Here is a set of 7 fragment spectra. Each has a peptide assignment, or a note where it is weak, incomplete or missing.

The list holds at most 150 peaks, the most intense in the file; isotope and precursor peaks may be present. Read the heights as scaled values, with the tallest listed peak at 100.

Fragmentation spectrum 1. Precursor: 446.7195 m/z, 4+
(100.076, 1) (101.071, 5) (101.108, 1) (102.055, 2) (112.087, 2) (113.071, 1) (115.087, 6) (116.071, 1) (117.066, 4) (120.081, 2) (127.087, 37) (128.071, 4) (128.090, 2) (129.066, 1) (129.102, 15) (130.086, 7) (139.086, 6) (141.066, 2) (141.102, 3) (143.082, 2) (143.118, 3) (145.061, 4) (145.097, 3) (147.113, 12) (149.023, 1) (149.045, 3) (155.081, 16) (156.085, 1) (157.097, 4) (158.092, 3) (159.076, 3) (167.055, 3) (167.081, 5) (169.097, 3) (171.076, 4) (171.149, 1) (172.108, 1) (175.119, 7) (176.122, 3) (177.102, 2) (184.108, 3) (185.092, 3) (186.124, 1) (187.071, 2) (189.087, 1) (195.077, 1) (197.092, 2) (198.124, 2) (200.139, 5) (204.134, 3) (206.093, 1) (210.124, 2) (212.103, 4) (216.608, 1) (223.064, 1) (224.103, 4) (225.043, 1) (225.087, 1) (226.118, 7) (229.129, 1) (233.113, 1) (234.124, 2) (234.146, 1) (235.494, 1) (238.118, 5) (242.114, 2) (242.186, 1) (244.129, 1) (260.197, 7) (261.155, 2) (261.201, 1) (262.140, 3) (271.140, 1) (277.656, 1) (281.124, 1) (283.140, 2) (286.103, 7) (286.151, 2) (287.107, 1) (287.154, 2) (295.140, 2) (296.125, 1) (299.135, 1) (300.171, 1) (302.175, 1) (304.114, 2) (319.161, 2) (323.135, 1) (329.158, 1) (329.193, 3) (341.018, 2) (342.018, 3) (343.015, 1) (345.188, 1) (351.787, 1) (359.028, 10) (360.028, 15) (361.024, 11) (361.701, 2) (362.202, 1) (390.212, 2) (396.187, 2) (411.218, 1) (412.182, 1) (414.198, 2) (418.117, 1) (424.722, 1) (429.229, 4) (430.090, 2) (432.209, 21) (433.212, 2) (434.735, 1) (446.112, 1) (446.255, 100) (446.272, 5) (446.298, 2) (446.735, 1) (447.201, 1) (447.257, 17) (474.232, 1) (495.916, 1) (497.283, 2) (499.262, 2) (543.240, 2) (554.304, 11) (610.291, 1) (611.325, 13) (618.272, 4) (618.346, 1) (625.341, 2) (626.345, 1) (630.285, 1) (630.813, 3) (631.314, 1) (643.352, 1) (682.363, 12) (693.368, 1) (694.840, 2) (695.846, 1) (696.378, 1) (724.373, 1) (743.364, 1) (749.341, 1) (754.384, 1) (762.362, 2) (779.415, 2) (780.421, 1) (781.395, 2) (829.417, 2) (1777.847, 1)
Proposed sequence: unassigned
Precursor neutral mass: 1782.849 Da

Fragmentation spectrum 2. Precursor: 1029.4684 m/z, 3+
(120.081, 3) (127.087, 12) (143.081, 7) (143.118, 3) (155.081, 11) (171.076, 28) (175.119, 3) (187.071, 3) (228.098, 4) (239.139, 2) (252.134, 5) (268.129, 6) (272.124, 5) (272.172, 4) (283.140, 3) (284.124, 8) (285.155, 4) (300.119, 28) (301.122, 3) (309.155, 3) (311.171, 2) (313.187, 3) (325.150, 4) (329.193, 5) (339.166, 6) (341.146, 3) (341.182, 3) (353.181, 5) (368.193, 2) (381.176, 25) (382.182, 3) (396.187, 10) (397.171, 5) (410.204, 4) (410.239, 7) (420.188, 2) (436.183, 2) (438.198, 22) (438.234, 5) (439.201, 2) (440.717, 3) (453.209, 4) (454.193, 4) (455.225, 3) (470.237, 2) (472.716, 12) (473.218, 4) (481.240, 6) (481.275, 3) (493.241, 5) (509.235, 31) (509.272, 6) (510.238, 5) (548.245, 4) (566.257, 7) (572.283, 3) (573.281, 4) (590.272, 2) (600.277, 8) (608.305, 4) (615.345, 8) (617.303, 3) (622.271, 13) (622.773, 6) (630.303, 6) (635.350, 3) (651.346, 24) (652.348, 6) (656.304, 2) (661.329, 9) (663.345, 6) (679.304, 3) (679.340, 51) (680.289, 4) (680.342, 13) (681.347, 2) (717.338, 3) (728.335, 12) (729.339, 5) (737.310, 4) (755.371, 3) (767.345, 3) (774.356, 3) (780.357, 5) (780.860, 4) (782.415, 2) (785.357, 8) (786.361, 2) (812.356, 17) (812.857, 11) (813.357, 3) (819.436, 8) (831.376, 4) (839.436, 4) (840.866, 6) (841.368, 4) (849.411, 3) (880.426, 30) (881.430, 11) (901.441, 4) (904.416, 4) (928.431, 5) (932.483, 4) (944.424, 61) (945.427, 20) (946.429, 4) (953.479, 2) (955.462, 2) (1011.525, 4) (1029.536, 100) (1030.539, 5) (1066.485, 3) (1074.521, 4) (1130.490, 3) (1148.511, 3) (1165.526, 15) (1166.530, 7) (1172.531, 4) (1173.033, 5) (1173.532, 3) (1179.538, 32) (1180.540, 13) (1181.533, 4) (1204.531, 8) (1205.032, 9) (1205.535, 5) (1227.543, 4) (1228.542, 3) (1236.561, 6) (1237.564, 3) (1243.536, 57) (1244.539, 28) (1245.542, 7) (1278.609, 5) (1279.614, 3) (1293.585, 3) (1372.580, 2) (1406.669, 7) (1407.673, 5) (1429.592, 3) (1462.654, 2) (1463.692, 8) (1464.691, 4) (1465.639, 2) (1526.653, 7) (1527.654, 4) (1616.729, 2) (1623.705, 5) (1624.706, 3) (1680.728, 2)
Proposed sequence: GLP(ox)GPP(ox)GAP(ox)GPQGFQGPPGEP(ox)GEP(ox)GGSGPM(ox)GPR
Chance of being right: 40%
Could also be: GLP(ox)GPP(ox)GAP(ox)GPQGFQGPPGEP(ox)GEP(ox)GGSGP(ox)MGPR (35%)
Precursor neutral mass: 3085.383 Da
Peak assignments (first sequence):
y1	175.119
y2	272.172
y3	329.193
y5	573.281
y6	630.303
y7	717.338
y8	774.356
y9	831.376
y10	944.424
y10^2	472.716
y12	1130.490
y13	1243.536
y13^2	622.271
y14	1372.580
y15	1429.592
y16	1526.653
y17	1623.705
y17^2	812.356
y18	1680.728
y18^2	840.866
y25^2	1204.531
b4	341.182
b5	438.234
b7	608.305
b8	679.340
b10	849.411
b12	1074.521
b14	1278.609
b15	1406.669
b16	1463.692
y10-CH4SO	880.426
y10-CH4SO^2	440.717
y12-CH4SO	1066.485
y13-CH4SO	1179.538
y13-CH4SO^2	590.272
y16-CH4SO	1462.654
y17-CH4SO^2	780.357
y18-CH4SO	1616.729
y25-CH4SO^2	1172.531
b8-H2O	661.329
a2	143.118
a4	313.187
a5	410.239
a8	651.346
P(ox)GG internal	228.098
GPP internal	252.134
P(ox)GP internal	268.129
GPQ internal	283.140
PGE internal	284.124
GEP(ox) internal	300.119
GPPG internal	309.155
GPP(ox)G internal	325.150
PP(ox)GA internal	339.166
P(ox)GPP(ox) internal	381.176
P(ox)GPQ internal	396.187
PGEP(ox) internal	397.171
P(ox)GPP(ox)G internal	438.198
P(ox)GPQG internal	453.209
PGEP(ox)G internal	454.193
P(ox)GPP(ox)GA internal	509.235
P(ox)GPQGF internal	600.277
immonium F	120.081
GEP(ox) internal M+1	301.122
P(ox)GPP(ox) internal M+1	382.182
P(ox)GPP(ox)G internal M+1	439.201
y10^2 M+1	473.218
P(ox)GPP(ox)GA internal M+1	510.238
y13^2 M+1	622.773
a8 M+1	652.348
b8 M+1	680.342
b8 M+2	681.347
y17-CH4SO^2 M+1	780.860
y17^2 M+1	812.857
y17^2 M+2	813.357
y18^2 M+1	841.368
y10-CH4SO M+1	881.430
y10 M+1	945.427
y10 M+2	946.429
y25-CH4SO^2 M+1	1173.033
y25-CH4SO^2 M+2	1173.532
y13-CH4SO M+1	1180.540
y13-CH4SO M+2	1181.533
y25^2 M+1	1205.032
y25^2 M+2	1205.535
y13 M+1	1244.539
y13 M+2	1245.542
b14 M+1	1279.614
b15 M+1	1407.673
b16 M+1	1464.691
y16 M+1	1527.654
y17 M+1	1624.706

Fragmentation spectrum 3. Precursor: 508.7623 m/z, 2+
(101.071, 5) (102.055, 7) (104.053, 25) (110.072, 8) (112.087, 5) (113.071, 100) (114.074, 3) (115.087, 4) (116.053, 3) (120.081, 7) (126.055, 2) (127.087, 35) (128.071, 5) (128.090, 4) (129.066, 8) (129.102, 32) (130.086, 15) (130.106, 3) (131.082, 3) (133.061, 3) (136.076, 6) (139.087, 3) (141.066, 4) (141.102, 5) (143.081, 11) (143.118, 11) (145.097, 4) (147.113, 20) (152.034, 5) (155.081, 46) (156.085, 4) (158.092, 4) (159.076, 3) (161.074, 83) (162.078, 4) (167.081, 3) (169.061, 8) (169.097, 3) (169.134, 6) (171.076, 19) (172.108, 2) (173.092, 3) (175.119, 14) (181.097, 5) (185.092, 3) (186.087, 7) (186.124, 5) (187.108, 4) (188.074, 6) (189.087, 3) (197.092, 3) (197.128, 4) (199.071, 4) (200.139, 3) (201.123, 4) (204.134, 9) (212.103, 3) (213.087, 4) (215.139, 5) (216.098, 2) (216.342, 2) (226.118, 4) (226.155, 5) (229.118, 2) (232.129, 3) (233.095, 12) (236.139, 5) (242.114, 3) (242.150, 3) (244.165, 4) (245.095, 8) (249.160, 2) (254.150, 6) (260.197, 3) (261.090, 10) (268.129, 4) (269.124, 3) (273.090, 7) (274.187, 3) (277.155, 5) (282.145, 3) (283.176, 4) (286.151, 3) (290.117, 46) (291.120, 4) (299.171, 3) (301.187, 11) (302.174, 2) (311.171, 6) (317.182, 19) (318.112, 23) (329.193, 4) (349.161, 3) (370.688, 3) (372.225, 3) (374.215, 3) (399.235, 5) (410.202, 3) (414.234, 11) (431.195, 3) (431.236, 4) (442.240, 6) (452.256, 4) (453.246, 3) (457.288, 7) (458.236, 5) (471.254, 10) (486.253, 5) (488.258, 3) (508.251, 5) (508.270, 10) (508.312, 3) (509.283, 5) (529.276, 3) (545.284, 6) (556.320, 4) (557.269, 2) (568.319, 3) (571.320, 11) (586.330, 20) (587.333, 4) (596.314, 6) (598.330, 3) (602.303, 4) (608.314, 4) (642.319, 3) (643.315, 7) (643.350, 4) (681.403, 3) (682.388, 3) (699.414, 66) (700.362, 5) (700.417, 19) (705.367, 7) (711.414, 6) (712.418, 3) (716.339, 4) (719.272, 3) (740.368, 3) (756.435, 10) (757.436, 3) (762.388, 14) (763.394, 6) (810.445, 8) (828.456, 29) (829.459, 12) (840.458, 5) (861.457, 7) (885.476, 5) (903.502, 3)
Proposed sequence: (cam)-MELERPGK
Chance of being right: 70%
Precursor neutral mass: 1015.510 Da
Peak assignments:
y1	147.113
y2	204.134
y3	301.187
y4	457.288
y5	586.330
y6	699.414
y7	828.456
b2	318.112
b3	431.195
b5	716.339
y1-H2O	129.102
y1-NH3	130.086
y2-H2O	186.124
y2-NH3	187.108
y3-H2O	283.176
y5-H2O	568.319
y6-H2O	681.403
y6-NH3	682.388
y7-H2O	810.445
a1	161.074
a2	290.117
LER internal	399.235
immonium E	102.055
immonium M	104.053
immonium R-NH3	112.087
y1-H2O M+1	130.106
a1 M+1	162.078
a2 M+1	291.120
y5 M+1	587.333
y6 M+1	700.417
y7 M+1	829.459

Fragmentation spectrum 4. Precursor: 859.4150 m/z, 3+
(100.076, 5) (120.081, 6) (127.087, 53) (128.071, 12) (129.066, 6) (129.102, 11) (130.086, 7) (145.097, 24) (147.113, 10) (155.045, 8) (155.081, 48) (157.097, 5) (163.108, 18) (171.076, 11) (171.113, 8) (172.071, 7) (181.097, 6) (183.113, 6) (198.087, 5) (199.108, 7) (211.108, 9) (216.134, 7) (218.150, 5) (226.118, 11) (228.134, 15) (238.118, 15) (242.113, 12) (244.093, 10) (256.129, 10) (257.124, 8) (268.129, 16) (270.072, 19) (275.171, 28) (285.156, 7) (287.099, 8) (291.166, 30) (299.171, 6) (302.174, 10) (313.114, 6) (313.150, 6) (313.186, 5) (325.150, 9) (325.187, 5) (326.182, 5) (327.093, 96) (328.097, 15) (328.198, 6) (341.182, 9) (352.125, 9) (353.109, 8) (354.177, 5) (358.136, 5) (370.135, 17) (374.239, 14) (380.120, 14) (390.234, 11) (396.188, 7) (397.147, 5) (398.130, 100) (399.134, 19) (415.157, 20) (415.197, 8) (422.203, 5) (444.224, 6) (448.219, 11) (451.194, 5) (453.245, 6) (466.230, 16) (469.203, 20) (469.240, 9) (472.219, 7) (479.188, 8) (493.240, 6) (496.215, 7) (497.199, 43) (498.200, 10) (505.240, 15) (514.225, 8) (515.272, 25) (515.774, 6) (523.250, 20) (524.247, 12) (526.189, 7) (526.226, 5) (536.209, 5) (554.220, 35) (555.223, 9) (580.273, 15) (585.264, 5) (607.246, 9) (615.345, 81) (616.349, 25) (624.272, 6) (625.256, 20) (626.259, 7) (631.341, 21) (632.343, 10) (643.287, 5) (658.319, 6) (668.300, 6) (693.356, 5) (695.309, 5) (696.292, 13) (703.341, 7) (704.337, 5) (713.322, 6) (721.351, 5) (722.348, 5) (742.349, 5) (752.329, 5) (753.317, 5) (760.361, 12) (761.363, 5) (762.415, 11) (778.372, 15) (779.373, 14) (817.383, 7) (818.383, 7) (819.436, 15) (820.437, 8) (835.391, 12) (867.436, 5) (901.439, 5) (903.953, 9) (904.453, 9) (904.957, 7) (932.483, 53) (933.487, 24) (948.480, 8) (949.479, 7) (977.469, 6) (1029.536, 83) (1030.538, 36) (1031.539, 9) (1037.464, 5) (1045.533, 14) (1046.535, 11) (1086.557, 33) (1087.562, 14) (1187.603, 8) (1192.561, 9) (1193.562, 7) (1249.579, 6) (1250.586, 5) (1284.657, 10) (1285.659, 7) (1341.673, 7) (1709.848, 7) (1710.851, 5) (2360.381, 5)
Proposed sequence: GNDGAVGAAGPP(ox)GPTGPTGPP(ox)GFP(ox)GAVGAK
Chance of being right: 65%
Precursor neutral mass: 2575.223 Da
Peak assignments:
y1	147.113
y2	218.150
y3	275.171
y4	374.239
y7	615.345
y8	762.415
y9	819.436
y10	932.483
y11	1029.536
y11^2	515.272
y12	1086.557
y13	1187.603
y14	1284.657
y15	1341.673
y19	1709.848
y20^2	903.953
b2	172.071
b3	287.099
b5	415.157
b6	514.225
b9	713.322
b13	1037.464
y1-H2O	129.102
y1-NH3	130.086
b2-NH3	155.045
b3-NH3	270.072
b4-NH3	327.093
b5-H2O	397.147
b5-NH3	398.130
b6-H2O	496.215
b6-NH3	497.199
b7-NH3	554.220
b8-H2O	624.272
b8-NH3	625.256
b9-H2O	695.309
b9-NH3	696.292
b10-H2O	752.329
b10-NH3	753.317
GP-CO internal	127.087
GA internal	129.066
GP internal	155.081
VG internal	157.097
P(ox)G internal	171.076
AV internal	171.113
PT-H2O internal	181.097
PP(ox)-CO internal	183.113
PT internal	199.108
PP(ox) internal	211.108
AGP internal	226.118
GAV internal	228.134
GPT-H2O internal	238.118
P(ox)GA internal	242.113
DGA internal	244.093
GPT internal	256.129
GAAG internal	257.124
GPP(ox) internal	268.129
GAVG internal	285.156
AVGA internal	299.171
GPTG internal	313.150
GPP(ox)G internal	325.150
P(ox)GAV internal	341.182
NDGA internal	358.136
PP(ox)GF internal	415.197
PP(ox)GPT internal	466.230
P(ox)GAVGA internal	469.240
PP(ox)GPTG internal	523.250
PP(ox)GFP(ox)G internal	585.264
immonium F	120.081
b4-NH3 M+1	328.097
b5-NH3 M+1	399.134
b6-NH3 M+1	498.200
y11^2 M+1	515.774
b7-NH3 M+1	555.223
y7 M+1	616.349
b8-NH3 M+1	626.259
y9 M+1	820.437
y20^2 M+1	904.453
y20^2 M+2	904.957
y10 M+1	933.487
y11 M+1	1030.538
y11 M+2	1031.539
y12 M+1	1087.562
y14 M+1	1285.659
y19 M+1	1710.851

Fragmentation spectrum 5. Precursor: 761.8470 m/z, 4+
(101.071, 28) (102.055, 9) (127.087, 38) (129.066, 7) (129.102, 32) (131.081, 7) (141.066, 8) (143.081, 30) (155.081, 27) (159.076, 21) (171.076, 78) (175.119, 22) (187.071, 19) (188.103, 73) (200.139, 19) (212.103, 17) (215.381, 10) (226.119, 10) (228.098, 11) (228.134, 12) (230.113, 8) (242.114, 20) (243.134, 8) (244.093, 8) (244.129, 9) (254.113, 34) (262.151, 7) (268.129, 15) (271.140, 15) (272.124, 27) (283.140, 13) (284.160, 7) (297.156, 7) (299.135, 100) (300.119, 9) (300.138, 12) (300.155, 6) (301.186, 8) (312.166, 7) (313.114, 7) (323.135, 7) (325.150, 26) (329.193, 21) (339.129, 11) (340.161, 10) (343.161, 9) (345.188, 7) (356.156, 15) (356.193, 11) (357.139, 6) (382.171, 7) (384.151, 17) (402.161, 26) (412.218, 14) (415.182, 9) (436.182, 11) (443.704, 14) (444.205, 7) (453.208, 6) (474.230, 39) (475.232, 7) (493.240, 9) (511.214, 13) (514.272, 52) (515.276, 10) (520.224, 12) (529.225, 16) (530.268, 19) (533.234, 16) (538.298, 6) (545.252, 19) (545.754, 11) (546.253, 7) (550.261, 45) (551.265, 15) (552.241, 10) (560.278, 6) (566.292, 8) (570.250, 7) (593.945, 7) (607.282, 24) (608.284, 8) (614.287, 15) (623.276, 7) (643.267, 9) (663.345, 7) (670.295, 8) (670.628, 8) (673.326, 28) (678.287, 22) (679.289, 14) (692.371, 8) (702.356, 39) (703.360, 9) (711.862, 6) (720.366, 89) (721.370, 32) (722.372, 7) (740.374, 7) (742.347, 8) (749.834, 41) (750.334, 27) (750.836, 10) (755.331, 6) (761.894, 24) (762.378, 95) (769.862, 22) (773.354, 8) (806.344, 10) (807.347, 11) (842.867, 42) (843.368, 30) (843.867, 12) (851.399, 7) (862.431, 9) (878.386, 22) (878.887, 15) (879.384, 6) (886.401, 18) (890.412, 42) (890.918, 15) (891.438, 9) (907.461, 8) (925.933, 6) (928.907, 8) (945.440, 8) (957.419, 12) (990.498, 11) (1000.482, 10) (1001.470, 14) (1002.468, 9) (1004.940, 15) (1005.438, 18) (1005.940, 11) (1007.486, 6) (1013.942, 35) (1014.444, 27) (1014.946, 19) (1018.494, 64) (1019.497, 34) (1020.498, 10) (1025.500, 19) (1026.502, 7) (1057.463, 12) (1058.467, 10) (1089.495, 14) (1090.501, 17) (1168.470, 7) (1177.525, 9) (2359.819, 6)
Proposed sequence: GPP(ox)GPQGLP(ox)GQP(ox)GTAGEP(ox)GRDGNP(ox)GSDGQPGR
Chance of being right: 70%
Could also be: GP(ox)PGPQGLP(ox)GQP(ox)GTAGEP(ox)GRDGNP(ox)GSDGQPGR (5%)
Precursor neutral mass: 3043.359 Da
Peak assignments (first sequence):
y1	175.119
y3	329.193
y5	514.272
y8	773.354
y9	886.401
y9^2	443.704
y11	1057.463
y15^2	749.834
y17^2	842.867
y18^2	878.386
y19^2	928.907
y20^2	957.419
y21^2	1013.942
b2	155.081
b3	268.129
b4	325.150
b6	550.261
b7	607.282
b8	720.366
b11	1018.494
y3-NH3	312.166
y21-H2O^2	1004.940
b6-NH3	533.234
b8-H2O	702.356
b11-H2O	1000.482
b11-NH3	1001.470
a2	127.087
a4	297.156
a8	692.371
a11	990.498
GTA-H2O internal	212.103
GTA internal	230.113
P(ox)GT-H2O internal	254.113
P(ox)GT internal	272.124
GPQ internal	283.140
GLP(ox) internal	284.160
P(ox)GQ internal	299.135
GEP(ox) internal	300.119
GPQG internal	340.161
P(ox)GTA internal	343.161
GQP(ox)G internal	356.156
GEP(ox)G internal	357.139
QGLP(ox) internal	412.218
P(ox)GPQG internal	453.208
PP(ox)GPQ internal	493.240
P(ox)GTAGE internal	529.225
P(ox)GPQGL internal	566.292
P(ox)GQP(ox)GT internal	570.250
immonium Q	101.071
immonium E	102.055
P(ox)GQ internal M+1	300.138
y9^2 M+1	444.205
y5 M+1	515.276
b6 M+1	551.265
b7 M+1	608.284
b8-H2O M+1	703.360
b8 M+1	721.370
b8 M+2	722.372
y15^2 M+1	750.334
y15^2 M+2	750.836
y17^2 M+1	843.368
y17^2 M+2	843.867
y18^2 M+1	878.887
y18^2 M+2	879.384
b11-NH3 M+1	1002.468
y21-H2O^2 M+1	1005.438
y21-H2O^2 M+2	1005.940
y21^2 M+1	1014.444
y21^2 M+2	1014.946
b11 M+1	1019.497
b11 M+2	1020.498
y11 M+1	1058.467

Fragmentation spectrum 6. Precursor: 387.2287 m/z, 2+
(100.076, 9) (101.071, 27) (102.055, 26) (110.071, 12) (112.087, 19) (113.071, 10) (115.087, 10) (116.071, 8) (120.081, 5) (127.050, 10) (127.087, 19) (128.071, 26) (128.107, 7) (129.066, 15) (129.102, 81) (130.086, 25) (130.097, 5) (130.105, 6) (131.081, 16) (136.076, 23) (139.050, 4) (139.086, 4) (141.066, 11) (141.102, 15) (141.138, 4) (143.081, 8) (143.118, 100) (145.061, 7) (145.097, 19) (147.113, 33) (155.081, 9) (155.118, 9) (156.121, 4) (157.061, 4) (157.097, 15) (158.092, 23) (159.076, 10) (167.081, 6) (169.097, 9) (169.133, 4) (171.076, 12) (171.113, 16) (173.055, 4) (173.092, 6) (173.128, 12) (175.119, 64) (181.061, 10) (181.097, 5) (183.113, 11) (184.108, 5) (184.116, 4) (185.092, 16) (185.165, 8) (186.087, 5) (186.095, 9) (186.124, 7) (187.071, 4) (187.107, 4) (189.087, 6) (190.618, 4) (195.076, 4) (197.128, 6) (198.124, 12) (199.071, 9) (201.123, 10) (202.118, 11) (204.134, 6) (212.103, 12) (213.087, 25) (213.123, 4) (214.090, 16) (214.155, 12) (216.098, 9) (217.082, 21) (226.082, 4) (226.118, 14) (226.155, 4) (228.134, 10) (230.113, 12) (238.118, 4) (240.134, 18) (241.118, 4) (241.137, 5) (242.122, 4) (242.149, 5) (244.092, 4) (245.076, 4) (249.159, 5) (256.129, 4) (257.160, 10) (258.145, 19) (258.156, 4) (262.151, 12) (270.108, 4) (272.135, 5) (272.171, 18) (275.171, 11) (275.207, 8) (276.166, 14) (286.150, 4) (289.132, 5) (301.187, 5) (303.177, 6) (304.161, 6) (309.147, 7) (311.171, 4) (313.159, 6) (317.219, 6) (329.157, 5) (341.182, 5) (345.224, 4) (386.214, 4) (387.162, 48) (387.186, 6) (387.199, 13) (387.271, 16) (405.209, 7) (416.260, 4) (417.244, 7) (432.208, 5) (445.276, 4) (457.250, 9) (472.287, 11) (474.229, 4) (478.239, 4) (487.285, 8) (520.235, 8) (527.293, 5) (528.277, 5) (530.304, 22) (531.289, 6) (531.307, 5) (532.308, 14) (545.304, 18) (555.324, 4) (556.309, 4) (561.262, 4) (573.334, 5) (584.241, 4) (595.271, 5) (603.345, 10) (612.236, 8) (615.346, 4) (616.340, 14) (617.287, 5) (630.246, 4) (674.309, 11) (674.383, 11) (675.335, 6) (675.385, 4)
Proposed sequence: VTQIGQK
Chance of being right: 25%
Could also be: (cam)-IASAVQK (10%); (cam)-LASAVQK (10%)
Precursor neutral mass: 772.443 Da
Peak assignments (first sequence):
y1	147.113
y2	275.171
y4	445.276
y5	573.334
y6	674.383
b2	201.123
y1-H2O	129.102
y1-NH3	130.086
y2-H2O	257.160
y2-NH3	258.145
y5-NH3	556.309
b2-H2O	183.113
b3-H2O	311.171
a2	173.128
a3	301.187
immonium Q	101.071
y1-H2O M+1	130.105
y6 M+1	675.385

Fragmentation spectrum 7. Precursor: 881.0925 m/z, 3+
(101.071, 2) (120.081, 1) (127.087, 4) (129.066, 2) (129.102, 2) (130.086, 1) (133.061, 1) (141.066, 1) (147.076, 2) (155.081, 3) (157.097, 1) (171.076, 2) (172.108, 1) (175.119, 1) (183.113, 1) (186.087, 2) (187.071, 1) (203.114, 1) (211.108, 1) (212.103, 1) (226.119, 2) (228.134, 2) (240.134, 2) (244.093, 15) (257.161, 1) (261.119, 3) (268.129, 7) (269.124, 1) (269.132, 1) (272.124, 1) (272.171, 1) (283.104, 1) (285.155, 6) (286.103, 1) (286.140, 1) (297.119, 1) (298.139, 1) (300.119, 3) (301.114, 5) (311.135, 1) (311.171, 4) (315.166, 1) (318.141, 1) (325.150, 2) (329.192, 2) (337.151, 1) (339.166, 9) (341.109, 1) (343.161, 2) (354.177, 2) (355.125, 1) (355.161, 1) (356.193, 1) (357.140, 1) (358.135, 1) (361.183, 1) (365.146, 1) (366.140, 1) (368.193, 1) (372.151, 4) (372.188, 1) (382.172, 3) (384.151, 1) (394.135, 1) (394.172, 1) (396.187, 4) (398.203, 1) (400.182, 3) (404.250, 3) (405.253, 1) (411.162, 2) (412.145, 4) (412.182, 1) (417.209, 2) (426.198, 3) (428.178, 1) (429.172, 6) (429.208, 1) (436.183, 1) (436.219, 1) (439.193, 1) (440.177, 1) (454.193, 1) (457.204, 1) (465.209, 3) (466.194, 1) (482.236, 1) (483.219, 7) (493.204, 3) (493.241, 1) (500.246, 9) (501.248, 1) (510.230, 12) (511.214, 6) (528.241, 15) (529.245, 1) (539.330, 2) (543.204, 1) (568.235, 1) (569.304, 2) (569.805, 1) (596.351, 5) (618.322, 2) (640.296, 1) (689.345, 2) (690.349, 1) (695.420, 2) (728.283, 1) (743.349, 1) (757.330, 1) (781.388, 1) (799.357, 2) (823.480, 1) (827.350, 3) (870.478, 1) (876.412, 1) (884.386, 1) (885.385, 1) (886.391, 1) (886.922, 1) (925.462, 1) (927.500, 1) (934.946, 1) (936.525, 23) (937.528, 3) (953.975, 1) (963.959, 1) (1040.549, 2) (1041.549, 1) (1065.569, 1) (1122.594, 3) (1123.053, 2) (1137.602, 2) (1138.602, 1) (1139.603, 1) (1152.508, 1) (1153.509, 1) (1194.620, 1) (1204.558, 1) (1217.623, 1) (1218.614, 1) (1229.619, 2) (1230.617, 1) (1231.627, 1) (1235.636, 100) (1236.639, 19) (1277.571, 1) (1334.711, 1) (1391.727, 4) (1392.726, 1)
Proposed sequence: GEGGPP(ox)GVAGPP(ox)GGSGP(ox)AGPP(ox)GPQGVKGER
Chance of being right: 15%
Could also be: GEGGPP(ox)GVAGP(ox)P(ox)GGSGPAGPP(ox)GPQGVKGER (15%)
Precursor neutral mass: 2640.256 Da
Peak assignments (first sequence):
y1	175.119
y3	361.183
y8	870.478
y9	927.500
y10	1040.549
y11	1137.602
y11^2	569.304
y12	1194.620
b2	187.071
b3	244.093
b4	301.114
b6	511.214
b7	568.235
y17-H2O^2	781.388
b4-H2O	283.104
b6-H2O	493.204
a6	483.219
immonium Q	101.071
y11^2 M+1	569.805
y10 M+1	1041.549
y11 M+1	1138.602
y11 M+2	1139.603

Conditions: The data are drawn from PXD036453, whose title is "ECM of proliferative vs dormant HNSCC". Organisms in this study: Homo sapiens and Mus musculus. Tumors mechanically disrupted, decellularized by sequential buffer extraction (CNCS kit) to enrich insoluble ECM; reduced (DTT), alkylated, PNGaseF-deglycosylated, Lys-C/trypsin digested, desalted; label-free LC-MS/MS on Orbitrap. Digestion enzyme: trypsin. Note that the instrument was LTQ Orbitrap Velos.